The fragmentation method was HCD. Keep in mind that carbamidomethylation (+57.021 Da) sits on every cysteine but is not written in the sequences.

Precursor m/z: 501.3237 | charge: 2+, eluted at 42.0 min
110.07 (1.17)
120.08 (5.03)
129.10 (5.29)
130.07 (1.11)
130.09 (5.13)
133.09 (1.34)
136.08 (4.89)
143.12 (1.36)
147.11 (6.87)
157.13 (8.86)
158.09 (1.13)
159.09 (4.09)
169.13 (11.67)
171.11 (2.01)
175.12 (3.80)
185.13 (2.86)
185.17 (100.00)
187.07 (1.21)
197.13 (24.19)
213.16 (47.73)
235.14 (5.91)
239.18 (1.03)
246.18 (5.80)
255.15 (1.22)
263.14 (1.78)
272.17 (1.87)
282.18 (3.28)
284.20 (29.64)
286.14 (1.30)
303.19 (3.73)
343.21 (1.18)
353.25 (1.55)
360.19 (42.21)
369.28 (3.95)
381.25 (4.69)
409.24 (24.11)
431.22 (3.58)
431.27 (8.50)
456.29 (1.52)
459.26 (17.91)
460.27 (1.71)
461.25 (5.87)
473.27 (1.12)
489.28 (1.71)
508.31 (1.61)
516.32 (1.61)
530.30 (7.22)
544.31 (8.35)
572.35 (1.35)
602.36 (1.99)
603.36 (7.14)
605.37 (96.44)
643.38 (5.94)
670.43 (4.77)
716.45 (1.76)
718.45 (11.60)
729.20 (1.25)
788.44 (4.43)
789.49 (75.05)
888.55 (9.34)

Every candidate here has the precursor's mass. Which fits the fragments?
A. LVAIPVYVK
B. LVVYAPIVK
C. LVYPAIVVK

Best fit: A
The counts of b and y ions that match are 11 for A, 6 for B and 7 for C.

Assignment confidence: 99%
Ion assignments: 185.17 a2, 605.37 y5, 789.49 y7, 213.16 b2, 360.19 int(PVY), 284.20 b3, 197.13 int(PV), 409.24 y3, 459.26 int(PVYV), 169.13 int(PV-CO), 718.45 y6, 888.55 y8, 147.11 y1, 235.14 int(VY-CO), 246.18 y2, 129.10 y1-H2O, 130.09 y1-NH3, 136.08 immonium Y, 381.25 int(VAIP), 303.19 y5^2, 282.18 int(AIP), 171.11 int(VA), 263.14 int(VY), 508.31 y4, 143.12 int(VA-CO), 473.27 int(IPVY)